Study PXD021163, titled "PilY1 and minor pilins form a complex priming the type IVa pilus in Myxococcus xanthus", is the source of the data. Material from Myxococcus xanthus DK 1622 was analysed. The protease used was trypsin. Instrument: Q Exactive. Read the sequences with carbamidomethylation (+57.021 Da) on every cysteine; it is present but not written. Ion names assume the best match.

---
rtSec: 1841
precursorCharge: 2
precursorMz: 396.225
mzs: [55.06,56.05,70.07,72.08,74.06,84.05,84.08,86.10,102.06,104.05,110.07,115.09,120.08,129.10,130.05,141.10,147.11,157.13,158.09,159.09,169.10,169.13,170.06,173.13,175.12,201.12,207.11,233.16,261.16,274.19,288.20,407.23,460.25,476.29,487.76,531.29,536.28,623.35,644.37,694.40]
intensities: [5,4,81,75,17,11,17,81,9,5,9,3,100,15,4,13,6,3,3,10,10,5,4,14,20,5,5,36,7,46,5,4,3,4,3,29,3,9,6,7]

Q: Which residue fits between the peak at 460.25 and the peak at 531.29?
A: That is a gap of 71.04, so it matches alanine (A) (residue mass 71.04).

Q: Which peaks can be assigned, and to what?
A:
y1 175.12
y2 274.19
y4 460.25
y5 531.29
y6 644.37
b2 261.16
y1-NH3 158.09
a2 233.16
imm V 72.08
imm L/I 86.10
imm F 120.08

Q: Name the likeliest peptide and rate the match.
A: FLAADVR
Posterior probability: 0.99

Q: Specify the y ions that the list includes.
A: y1, y2, y4, y5 and y6.